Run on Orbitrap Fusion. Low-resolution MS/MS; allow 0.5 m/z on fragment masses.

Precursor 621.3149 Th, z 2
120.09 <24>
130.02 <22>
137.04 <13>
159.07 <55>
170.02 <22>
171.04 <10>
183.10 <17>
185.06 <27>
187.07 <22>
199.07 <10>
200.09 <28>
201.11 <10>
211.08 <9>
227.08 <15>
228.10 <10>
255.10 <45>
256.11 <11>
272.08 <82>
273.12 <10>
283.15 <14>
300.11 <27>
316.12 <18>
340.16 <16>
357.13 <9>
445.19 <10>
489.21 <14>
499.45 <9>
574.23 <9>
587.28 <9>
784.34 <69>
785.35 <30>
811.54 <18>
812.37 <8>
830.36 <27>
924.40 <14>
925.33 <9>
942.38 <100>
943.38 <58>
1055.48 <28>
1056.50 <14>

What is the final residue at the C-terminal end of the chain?
R, arginine.

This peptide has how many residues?
It contains 10 residues.

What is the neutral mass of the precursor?
1240.615 Da, the result of (m/z minus 1.00728) times 2.

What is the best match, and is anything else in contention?
WLGTPIEEMR[Label:13C(6)15N(4)] - confident, 99%

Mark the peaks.
185.06 = y1, 272.08 = a2, 300.11 = b2, 316.12 = y2, 340.16 = b3-17, 357.13 = b3, 445.19 = y3, 574.23 = y4, 784.34 = y6, 785.35 = y6 iso1, 924.40 = y8-18, 925.33 = y8-18 iso1, 942.38 = y8, 943.38 = y8 iso1, 1055.48 = y9, 1056.50 = y9 iso1

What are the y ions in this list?
y1, y2, y3, y4, y6, y8 and y9.